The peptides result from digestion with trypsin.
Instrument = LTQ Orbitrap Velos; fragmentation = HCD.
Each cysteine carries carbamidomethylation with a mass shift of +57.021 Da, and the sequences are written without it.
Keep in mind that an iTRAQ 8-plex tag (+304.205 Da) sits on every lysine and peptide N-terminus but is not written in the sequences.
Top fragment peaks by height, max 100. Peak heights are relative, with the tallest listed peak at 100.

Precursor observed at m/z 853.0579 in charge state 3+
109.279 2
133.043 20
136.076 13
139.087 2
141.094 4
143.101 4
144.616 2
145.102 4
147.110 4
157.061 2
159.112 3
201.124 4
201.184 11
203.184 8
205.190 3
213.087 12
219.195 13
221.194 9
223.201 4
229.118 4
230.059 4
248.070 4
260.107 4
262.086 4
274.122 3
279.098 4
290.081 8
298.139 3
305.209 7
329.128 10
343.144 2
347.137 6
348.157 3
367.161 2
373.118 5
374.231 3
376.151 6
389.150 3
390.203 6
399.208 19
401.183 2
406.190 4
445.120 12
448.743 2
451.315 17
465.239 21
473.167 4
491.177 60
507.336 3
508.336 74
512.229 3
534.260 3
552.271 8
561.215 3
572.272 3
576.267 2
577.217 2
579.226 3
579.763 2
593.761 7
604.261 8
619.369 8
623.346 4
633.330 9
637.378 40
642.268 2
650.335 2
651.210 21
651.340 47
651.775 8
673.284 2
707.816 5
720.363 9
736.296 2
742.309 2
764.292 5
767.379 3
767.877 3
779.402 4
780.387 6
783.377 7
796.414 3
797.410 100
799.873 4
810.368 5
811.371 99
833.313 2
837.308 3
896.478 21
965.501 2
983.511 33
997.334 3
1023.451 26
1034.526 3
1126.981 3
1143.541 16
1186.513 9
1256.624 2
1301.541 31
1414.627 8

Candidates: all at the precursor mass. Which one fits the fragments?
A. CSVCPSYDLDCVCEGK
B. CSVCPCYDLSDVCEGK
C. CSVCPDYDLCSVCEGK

CSVCPDYDLCSVCEGK, choice C.

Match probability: 0.99
Interpreted peaks: 133.043 is C(cam) immonium, 136.076 is Y immonium, 201.124 is DL-CO internal, 213.087 is PD internal, 229.118 is DL internal, 230.059 is CS-H2O internal, 248.070 is CS internal, 260.107 is VC internal, 262.086 is CE-CO internal, 274.122 is LC internal, 279.098 is DY internal, 290.081 is CE internal, 305.209 is intact tag, 329.128 is SVC-H2O internal, 347.137 is SVC internal, 373.118 is CPD internal, 376.151 is PDY internal, 389.150 is DLC internal, 390.203 is y4-H2O++, 399.208 is y4++, 448.743 is y5++, 451.315 is y1, 465.239 is b1, 491.177 is PDYD internal, 508.336 is y2, 534.260 is b2-H2O, 552.271 is b2, 572.272 is y7++, 604.261 is PDYDL internal, 619.369 is y3-H2O, 623.346 is a3, 633.330 is b3-H2O, 637.378 is y3, 651.340 is b3, 764.292 is PDYDLC internal, 779.402 is y4-H2O, 780.387 is y4-NH3, 783.377 is a4, 797.410 is y4, 811.371 is b4, 896.478 is y5, 965.501 is y6-H2O, 983.511 is y6, 1023.451 is b6, 1143.541 is y7, 1186.513 is b7, 1256.624 is y8, 1301.541 is b8, 1414.627 is b9